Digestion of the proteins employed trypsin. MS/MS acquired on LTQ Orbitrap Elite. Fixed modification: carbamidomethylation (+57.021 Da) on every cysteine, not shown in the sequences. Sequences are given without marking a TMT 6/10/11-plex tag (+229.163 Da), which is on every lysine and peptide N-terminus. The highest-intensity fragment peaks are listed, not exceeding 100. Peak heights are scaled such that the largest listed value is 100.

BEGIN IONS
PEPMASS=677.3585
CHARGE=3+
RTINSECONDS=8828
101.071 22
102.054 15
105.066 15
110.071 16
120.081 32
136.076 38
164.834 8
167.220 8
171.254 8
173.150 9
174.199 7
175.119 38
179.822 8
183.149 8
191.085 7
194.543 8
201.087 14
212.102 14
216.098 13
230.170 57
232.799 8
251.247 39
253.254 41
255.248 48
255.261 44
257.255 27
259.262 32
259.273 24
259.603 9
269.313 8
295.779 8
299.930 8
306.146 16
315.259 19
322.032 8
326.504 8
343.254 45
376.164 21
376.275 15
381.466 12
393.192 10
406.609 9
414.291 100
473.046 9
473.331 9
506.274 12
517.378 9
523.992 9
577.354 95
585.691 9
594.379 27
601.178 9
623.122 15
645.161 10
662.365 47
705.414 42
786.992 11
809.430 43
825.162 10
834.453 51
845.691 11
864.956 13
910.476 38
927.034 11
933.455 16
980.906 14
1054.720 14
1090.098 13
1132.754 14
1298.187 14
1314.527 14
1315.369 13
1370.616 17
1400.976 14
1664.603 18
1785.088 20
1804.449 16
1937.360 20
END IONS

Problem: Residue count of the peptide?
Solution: Peptide length = 16 residues.

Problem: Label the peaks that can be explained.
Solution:
175.12 y1
393.19 y3
506.27 y4
662.37 y6
809.43 y7
910.48 y8
343.25 b1
414.29 b2
577.35 b3
705.41 b4
834.45 b5
376.16 y3-NH3
315.26 a1
306.15 int TFG
101.07 Imm-Q
102.05 Imm-E
120.08 Imm-F
136.08 Imm-Y
230.17 cleaved tag

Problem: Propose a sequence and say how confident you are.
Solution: IAYQEASQTFGVISMR
ID confidence: 0.99

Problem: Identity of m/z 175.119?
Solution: Peak m/z 175.119 -> y1: the last residue (R), charge 1+.

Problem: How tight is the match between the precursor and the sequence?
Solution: Computed m/z 677.3575, giving +1.5 ppm error.

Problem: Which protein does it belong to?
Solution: DNA damage-binding protein 1 (MGAL_10B061442, A0A8B6G855), residues 706 to 721; it is shared, with other genes numbering 1.

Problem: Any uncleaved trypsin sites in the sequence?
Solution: No missed cleavages.